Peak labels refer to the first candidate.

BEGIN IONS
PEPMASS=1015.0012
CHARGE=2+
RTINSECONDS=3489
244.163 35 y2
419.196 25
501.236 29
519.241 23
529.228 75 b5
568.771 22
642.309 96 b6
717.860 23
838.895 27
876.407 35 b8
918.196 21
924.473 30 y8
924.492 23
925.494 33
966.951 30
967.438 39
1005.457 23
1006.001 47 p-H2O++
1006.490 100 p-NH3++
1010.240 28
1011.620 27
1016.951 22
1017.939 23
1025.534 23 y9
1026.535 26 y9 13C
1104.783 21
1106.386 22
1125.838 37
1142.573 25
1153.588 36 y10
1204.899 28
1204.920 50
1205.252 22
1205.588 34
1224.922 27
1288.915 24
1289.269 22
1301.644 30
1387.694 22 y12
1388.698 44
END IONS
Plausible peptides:
1. VENGEISFQTGSFFEIPK	90%
Modifications: none
Theoretical neutral mass: 2027.9840 Da
Precursor error: +1.9 ppm
Matched intensity: 39%
Backbone bonds with an ion: 6 of 17
Protein match: Gelsolin-like domain-containing protein (NEF87_004609, A0ABY6HXS0)
Residues: 210-227
Taxon: Candidatus Lokiarchaeum
Order taken from the database: V1-E5, S7-F8, G11-I16, P17-K18

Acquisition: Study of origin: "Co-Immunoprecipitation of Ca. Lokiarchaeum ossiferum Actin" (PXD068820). Sample origin: Candidatus Lokiarchaeum ossiferum. Recorded for this sample: material: formaldehyde-crosslinked cell lysate; treatment: anti-Lokiactin antibody pull-down; extract: immunoprecipitation, on-bead digest. Peptides were produced with trypsin as the protease. Data were collected on timsTOF HT.